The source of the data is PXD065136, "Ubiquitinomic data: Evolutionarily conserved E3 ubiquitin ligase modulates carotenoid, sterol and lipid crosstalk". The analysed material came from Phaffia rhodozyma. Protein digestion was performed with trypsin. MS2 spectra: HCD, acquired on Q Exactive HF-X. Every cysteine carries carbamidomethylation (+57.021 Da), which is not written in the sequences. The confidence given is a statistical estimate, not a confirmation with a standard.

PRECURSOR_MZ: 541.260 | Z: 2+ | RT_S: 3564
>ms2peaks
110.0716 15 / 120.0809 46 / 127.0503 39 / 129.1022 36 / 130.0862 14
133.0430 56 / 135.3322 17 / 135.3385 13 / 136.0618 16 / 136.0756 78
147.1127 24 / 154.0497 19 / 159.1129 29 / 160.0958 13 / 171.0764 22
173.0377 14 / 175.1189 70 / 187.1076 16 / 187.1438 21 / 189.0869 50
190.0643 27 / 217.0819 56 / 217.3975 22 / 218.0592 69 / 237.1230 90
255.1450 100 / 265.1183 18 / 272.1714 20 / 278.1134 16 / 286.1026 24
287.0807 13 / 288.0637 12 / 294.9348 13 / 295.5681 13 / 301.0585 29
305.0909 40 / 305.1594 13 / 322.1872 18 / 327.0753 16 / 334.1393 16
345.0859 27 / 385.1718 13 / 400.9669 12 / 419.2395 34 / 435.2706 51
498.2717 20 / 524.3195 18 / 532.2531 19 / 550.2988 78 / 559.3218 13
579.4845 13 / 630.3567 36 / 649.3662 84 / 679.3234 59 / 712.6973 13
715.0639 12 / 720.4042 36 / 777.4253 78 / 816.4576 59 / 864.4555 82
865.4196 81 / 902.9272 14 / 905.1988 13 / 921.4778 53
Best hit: CGSGAVDLFR
Estimated confidence: 99%
PTMs: only the fixed ones
Theoretical neutral mass: 1080.5022 Da
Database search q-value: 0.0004
Protein: Saccharopine dehydrogenase [NAD(+), L-lysine-forming] (A0A0F7SHI1)
Protein's organism: Phaffia rhodozyma
Observed mass: 1080.505 Da
Stretches of unproven order: none
Peak assignments:
  120.0809 imm F
  133.0430 a1
  175.1189 y1
  190.0643 a2
  218.0592 b2
  287.0807 b3-H2O
  305.0909 b3
  305.1594 y2-NH3
  322.1872 y2
  435.2706 y3
  532.2531 precursor-H2O 2+
  550.2988 y4
  649.3662 y5
  720.4042 y6
  777.4253 y7
  864.4555 y8
  921.4778 y9